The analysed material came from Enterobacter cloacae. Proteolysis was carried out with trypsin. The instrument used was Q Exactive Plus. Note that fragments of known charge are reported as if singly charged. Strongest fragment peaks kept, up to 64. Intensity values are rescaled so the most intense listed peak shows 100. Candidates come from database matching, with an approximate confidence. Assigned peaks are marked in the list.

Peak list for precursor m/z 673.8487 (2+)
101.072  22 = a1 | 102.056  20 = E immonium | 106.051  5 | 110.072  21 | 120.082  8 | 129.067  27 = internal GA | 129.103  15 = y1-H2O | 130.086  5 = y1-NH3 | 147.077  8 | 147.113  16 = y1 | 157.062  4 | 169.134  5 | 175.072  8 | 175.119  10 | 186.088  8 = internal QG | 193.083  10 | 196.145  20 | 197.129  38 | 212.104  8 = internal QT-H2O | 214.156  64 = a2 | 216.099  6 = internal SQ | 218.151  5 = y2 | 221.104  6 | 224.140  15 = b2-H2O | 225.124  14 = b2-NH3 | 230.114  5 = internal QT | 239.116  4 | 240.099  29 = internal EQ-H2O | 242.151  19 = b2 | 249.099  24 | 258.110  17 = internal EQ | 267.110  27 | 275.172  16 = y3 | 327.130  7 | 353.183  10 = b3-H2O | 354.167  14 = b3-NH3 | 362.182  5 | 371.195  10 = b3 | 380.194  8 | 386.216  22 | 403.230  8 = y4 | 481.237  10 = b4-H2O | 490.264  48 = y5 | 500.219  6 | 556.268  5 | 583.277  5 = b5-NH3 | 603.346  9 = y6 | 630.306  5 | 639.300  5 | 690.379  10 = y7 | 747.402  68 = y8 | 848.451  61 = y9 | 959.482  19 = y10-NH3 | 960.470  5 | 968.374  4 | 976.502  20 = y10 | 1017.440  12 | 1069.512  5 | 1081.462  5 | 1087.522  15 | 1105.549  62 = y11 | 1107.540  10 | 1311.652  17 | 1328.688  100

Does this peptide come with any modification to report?
No reportable modification.

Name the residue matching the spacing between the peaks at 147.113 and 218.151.
A residue mass of 71.037, that of alanine (A), matches the observed gap of 71.038.

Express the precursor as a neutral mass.
Neutral mass: 1345.683 Da; formula: (m/z − 1.00728) × 2.

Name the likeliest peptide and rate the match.
QIEQTGSISQGAK
Confidence: confident

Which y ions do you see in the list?
y1, y2, y3, y4, y5, y6, y7, y8, y9, y10 and y11.

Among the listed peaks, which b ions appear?
b2 and b3.

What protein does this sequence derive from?
Molybdenum-dependent transcriptional regulator (TUM16652_25230, A0ABD0BUU8), residues 27 to 39; it is shared, with other genes numbering 6.

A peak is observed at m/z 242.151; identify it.
The ion at m/z 242.151 is b2, corresponding to the first 2 residues (QI), charge 1+.